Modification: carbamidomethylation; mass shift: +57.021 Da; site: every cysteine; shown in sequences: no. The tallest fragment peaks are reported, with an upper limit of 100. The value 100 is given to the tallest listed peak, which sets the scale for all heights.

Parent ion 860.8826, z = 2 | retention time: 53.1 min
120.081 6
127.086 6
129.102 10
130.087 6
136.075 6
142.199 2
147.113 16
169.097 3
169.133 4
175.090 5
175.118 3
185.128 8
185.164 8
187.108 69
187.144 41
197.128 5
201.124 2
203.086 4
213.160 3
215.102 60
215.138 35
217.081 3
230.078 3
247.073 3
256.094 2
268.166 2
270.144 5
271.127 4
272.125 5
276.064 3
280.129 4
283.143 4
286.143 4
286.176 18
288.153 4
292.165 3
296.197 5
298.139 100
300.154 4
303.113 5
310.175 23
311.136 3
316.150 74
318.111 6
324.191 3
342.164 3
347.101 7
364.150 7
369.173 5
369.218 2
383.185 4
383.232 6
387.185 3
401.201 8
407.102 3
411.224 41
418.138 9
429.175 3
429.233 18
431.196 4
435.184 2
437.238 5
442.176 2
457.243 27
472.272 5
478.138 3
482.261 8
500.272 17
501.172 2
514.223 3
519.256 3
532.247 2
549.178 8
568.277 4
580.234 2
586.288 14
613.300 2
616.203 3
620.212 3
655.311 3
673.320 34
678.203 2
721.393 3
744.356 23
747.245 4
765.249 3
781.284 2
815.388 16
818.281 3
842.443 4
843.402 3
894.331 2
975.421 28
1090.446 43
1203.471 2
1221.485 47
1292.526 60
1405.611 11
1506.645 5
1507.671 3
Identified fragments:
298.139: b3-H2O+
316.150: b3+
187.108: a2+
1292.526: y11+
215.102: b2+
1221.485: y10+
1090.446: y9+
411.224: b4-H2O+
187.144: int TL-CO
215.138: int TL
673.320: y5+
975.421: y8+
457.243: y3+
310.175: y2+
744.356: y6+
286.176: int TLA
429.233: b4+
500.272: b5+
147.113: y1+
815.388: y7+
586.288: y4+
1405.611: y12+
129.102: y1-H2O+
418.138: int DCAA
185.128: int LA
482.261: b5-H2O+
364.150: int SEF
347.101: int DCA
136.075: Y immonium
120.081: F immonium
130.087: y1-NH3+
318.111: int AMD
303.113: int CAA
1506.645: y13+
472.272: a5+
175.090: int AM-CO
197.128: int TL-H2O
288.153: a3+
283.143: int FY-CO
203.086: int AM
431.196: int LAMD
568.277: y4-H2O+
655.311: y5-H2O+
407.102: int MDC
311.136: int FY
478.138: int AMDC
217.081: int SE
292.165: y2-H2O+
276.064: int DC
247.073: int MD
201.124: int VT
435.184: int ASEF
1203.471: y10-H2O+
268.166: int TLA-H2O
613.300: b6-H2O+
Possible sequences: {"DVTLAMDCAASEFYK": "99%"}
Modifications: only the fixed ones | Molecular formula: C74H113N17O26S2 | Neutral mass: 1719.751 Da | Stretches of unproven order: D1-V2

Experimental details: Protein digestion was performed with trypsin. Run on Q Exactive, fragmented with HCD.